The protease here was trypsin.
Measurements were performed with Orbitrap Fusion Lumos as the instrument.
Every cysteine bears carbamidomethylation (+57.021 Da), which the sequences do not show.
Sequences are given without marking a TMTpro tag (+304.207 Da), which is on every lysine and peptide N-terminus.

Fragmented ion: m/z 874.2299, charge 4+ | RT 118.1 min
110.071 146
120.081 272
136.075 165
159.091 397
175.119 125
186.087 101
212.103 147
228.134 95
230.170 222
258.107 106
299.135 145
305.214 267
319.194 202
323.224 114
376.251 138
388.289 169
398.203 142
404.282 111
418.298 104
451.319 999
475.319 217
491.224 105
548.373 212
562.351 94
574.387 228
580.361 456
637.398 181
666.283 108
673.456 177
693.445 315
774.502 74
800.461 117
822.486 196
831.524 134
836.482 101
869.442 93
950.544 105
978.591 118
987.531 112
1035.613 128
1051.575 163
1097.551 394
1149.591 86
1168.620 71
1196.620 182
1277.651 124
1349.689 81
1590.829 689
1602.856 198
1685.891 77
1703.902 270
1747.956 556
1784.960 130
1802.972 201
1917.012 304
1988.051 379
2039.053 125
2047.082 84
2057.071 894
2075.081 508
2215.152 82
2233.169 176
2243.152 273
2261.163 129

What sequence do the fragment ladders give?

At charge 4+, a precursor m/z of 874.2299 gives a neutral mass of 3492.890 Da.

y ladder (C-terminus first), start = water + proton (19.018):
y1 451.319: +432.301 = K(+304.21)
y2 580.361: +129.042 = E
y3 693.445: +113.084 = L/I
y4 822.486: +129.041 = E
y5 950.544: +128.058 = Q
y(n) 2215.152: +1264.608 = a gap, not read here
From the last y ion to the whole peptide (MH+): 1278.75 = a gap, not read here

b ladder, starting at 1.007 for a proton, read from the N-terminus:
b1 376.251: +375.244 = A with the terminal +304.21
b2 475.319: +99.068 = V
b3 574.387: +99.068 = V
b4 673.456: +99.069 = V
b5 774.502: +101.046 = T
b6 831.524: +57.022 = G
b7 978.591: +147.067 = F
b8 1035.613: +57.022 = G
b(n) 1602.856: +567.243 = a gap, not read here
b(n) 1703.902: +101.046 = T
b(n) 1802.972: +99.070 = V
b(n) 1917.012: +114.040 = N
b(n) 1988.051: +71.039 = A
b(n) 2075.081: +87.030 = S
b(n) 2261.163: +186.082 = W

b 1035.613 plus y 2215.152 differs from the neutral mass plus two protons by 244.14 = a gap (could be F + P, or L/I + M, in either order)
b 1602.856 plus y 2215.152 differs from the neutral mass plus two protons by 323.10 = a gap (could be C(+57.02) + Y, in either order)
b 2261.163 plus y 950.544 differs from the neutral mass plus two protons by 283.20 = a gap, not read here

That gives AVVVTGFG(244.14 Da)(323.10 Da)TVNASW(283.20 Da)QELEK; these steps do not settle the rest. I and L are not distinguished.

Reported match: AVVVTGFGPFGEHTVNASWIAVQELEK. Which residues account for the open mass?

244.14 Da is PF, whose residues add up to 244.121.
323.10 Da is GEH, whose residues add up to 323.123.
283.20 Da is IAV, whose residues add up to 283.190.
Its calculated mass is 3492.890 Da, and the precursor gives 3492.890.

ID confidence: 0.99
Peak identities:
| m/z | ion |
|---|---|
| 110.071 | Imm-H |
| 120.081 | Imm-F |
| 159.091 | Imm-W |
| 186.087 | internal NA |
| 228.134 | internal VQ |
| 258.107 | internal QE |
| 305.214 | cleaved tag |
| 376.251 | b1 |
| 451.319 | y1 |
| 475.319 | b2 |
| 562.351 | y2-18 |
| 574.387 | b3 |
| 580.361 | y2 |
| 673.456 | b4 |
| 693.445 | y3 |
| 774.502 | b5 |
| 822.486 | y4 |
| 831.524 | b6 |
| 950.544 | y5 |
| 978.591 | b7 |
| 1035.613 | b8 |
| 1602.856 | b13 |
| 1685.891 | b14-18 |
| 1703.902 | b14 |
| 1784.960 | b15-18 |
| 1802.972 | b15 |
| 1917.012 | b16 |
| 1988.051 | b17 |
| 2047.082 | a18 |
| 2057.071 | b18-18 |
| 2075.081 | b18 |
| 2215.152 | y17 |
| 2233.169 | a19 |
| 2243.152 | b19-18 |
| 2261.163 | b19 |